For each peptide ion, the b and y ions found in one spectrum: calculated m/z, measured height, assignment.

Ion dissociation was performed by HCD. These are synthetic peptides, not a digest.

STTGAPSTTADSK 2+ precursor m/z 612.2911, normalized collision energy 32
147.113	20	y1
189.087	80	b2
234.145	90	y2
347.156	30	b4
349.172	30	y3
403.698	230	y8²⁺
418.193	40	b5
420.209	40	y4
439.217	30	y9²⁺
521.257	50	y5
622.304	50	y6
709.336	60	y7
806.389	999	y8
877.426	90	y9
934.448	210	y10
1035.495	140	y11

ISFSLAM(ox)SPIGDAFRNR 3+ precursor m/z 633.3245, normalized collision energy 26
175.119	30	y1
201.123	260	b2
332.188	30	y5²⁺
348.192	30	b3
418.212	40	y7²⁺
435.224	80	b4
523.281	90	y9²⁺
548.308	20	b5
566.797	220	y10²⁺
619.345	10	b6
640.314	360	y11²⁺
663.369	60	y5
675.833	999	y12²⁺
732.375	450	y13²⁺
775.891	819	y14²⁺
835.417	40	y7
849.425	669	y15²⁺
892.941	589	y16²⁺

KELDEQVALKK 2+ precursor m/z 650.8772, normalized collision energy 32
147.113	500	y1
258.145	194	b2
275.208	694	y2
371.229	194	b3
372.182	28	b6²⁺
388.292	222	y3
421.716	55	b7²⁺
457.235	28	b8²⁺
459.329	388	y4
486.256	277	b4
522.308	111	y9²⁺
558.397	139	y5
577.824	83	b10²⁺
586.830	277	y10²⁺
615.298	111	b5
686.456	166	y6
743.357	222	b6
815.499	361	y7
842.425	305	b7
913.463	527	b8
930.525	500	y8
1026.547	694	b9
1043.609	999	y9
1154.642	250	b10
1172.652	749	y10

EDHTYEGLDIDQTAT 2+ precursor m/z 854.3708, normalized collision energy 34
120.066	200	y1
191.103	180	y2
292.150	50	y3
382.136	559	b3
416.659	20	b7²⁺
420.209	20	y4
473.201	40	b8²⁺
483.183	599	b4
530.715	160	b9²⁺
587.257	10	b10²⁺
644.770	20	b11²⁺
646.247	290	b5
775.289	450	b6
832.311	370	b7
945.395	290	b8
1060.422	999	b9
1173.506	180	b10
1288.533	210	b11
1416.591	40	b12

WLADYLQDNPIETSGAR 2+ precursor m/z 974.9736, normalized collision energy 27
175.119	100	y1
246.156	40	y2
300.171	699	b2
303.178	180	y3
371.208	250	b3
390.210	300	y4
415.722	10	y8²⁺
486.235	310	b4
491.257	509	y5
594.286	30	y11²⁺
620.300	400	y6
649.298	290	b5
650.828	40	y12²⁺
732.360	30	y13²⁺
733.384	80	y7
762.382	200	b6
825.392	60	y15²⁺
830.437	989	y8
881.934	30	y16²⁺
890.441	110	b7
944.480	629	y9
1005.468	110	b8
1059.506	859	y10
1119.510	90	b9
1187.565	999	y11
1216.563	20	b10
1300.649	659	y12
1329.647	30	b11
1458.690	20	b12
1463.713	240	y13
1578.740	260	y14
1649.777	370	y15
1762.861	20	y16

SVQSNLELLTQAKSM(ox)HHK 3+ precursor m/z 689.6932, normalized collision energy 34
147.113	999	y1
187.108	999	b2
284.172	733	y2
315.166	400	b3
421.231	200	y3
542.272	466	y9²⁺
598.814	333	y10²⁺
655.356	333	y11²⁺
719.877	799	y12²⁺
750.407	266	b14²⁺
783.393	400	y6
833.441	466	y14²⁺
854.430	599	y7
876.957	733	y15²⁺
940.986	200	y16²⁺
1083.536	599	y9
1309.704	200	y11

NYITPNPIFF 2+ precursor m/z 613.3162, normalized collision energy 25
166.086	689	y1
278.114	200	b2
313.155	999	y2
391.198	190	b3
492.245	150	b4
523.292	180	y4
703.341	460	b6
734.387	110	y6
835.435	80	y7
913.478	500	b8
1060.546	150	b9

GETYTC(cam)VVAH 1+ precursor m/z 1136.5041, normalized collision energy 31
156.077	929	y1
227.114	999	y2
288.119	350	b3
326.182	839	y3
425.251	470	y4
451.182	579	b4
552.230	370	b5
585.281	200	y5
686.329	310	y6
712.261	629	b6
811.329	719	b7
849.392	220	y7
910.398	619	b8

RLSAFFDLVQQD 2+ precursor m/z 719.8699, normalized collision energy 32
134.045	80	y1
262.103	370	y2
270.192	20	b2
357.224	20	b3
361.703	20	b6²⁺
390.162	140	y3
419.216	100	b7²⁺
428.262	60	b4
475.758	70	b8²⁺
489.230	20	y4
525.293	20	b9²⁺
575.330	170	b5
653.351	40	b11²⁺
722.398	100	b6
837.425	999	b7
950.509	859	b8
1049.578	869	b9
1177.636	470	b10

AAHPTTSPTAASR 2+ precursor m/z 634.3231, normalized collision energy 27
280.140	659	b3
377.193	10	b4
478.241	20	b5
494.757	100	y10²⁺
563.286	380	y11²⁺
598.805	20	y12²⁺
602.326	30	y6
689.358	20	y7
790.405	30	y8
891.453	70	y9
988.506	999	y10

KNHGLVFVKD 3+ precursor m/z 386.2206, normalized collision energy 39
134.045	171	y1
190.606	171	b3²⁺
219.116	49	b4²⁺
243.145	49	b2
262.140	999	y2
275.658	73	b5²⁺
325.193	49	b6²⁺
361.208	195	y3
380.204	49	b3
437.226	146	b4
508.277	98	y4
550.310	122	b5
649.378	73	b6

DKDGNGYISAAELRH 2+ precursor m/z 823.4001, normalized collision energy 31
156.077	841	y1
244.129	210	b2
312.178	158	y2
359.156	210	b3
425.262	315	y3
554.305	105	y4
625.342	210	y5
696.379	263	y6
701.839	158	y13²⁺
745.865	315	b14²⁺
750.305	105	b7
765.887	368	y14²⁺
783.411	999	y7
863.389	105	b8
896.495	789	y8
1059.558	315	y9
1116.580	526	y10
1230.623	158	y11
1287.644	315	y12
1402.671	263	y13

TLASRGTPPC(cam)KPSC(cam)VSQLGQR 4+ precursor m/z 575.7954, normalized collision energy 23
215.139	165	b2
237.145	11	y4²⁺
344.193	33	b7²⁺
344.690	33	y6²⁺
360.199	143	y3
392.719	22	b8²⁺
473.283	110	y4
505.247	22	b14³⁺
538.269	11	b15³⁺
538.601	143	y14³⁺
566.282	11	y10²⁺
567.280	55	b16³⁺
601.342	88	y5
609.966	11	b17³⁺
647.661	11	b18³⁺
672.335	55	y18³⁺
687.378	143	b7
688.374	143	y6
696.014	999	y19³⁺
733.709	55	y20³⁺
757.366	66	b14²⁺
758.872	88	y13²⁺
806.900	44	b15²⁺
807.398	99	y14²⁺
850.416	22	b16²⁺
914.446	44	b17²⁺
1131.557	11	y10

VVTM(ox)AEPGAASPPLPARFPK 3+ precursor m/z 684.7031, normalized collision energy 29
147.113	60	y1
199.144	210	b2
244.166	80	y2
300.192	60	b3
358.216	50	y6²⁺
463.285	50	y8²⁺
511.811	929	y9²⁺
518.264	50	b5
555.327	100	y10²⁺
590.846	40	y11²⁺
647.307	140	b6
654.875	20	y13²⁺
703.401	999	y14²⁺
715.425	290	y6
767.922	130	y15²⁺
801.381	30	b8
803.441	320	y16²⁺
828.509	40	y7
831.438	20	b17²⁺
872.418	80	b9
876.959	110	y17²⁺
925.562	320	y8
927.483	330	y18²⁺
943.455	40	b10
1022.615	440	y9
1030.487	40	b11
1109.647	100	y10
1180.684	30	y11
1405.795	80	y14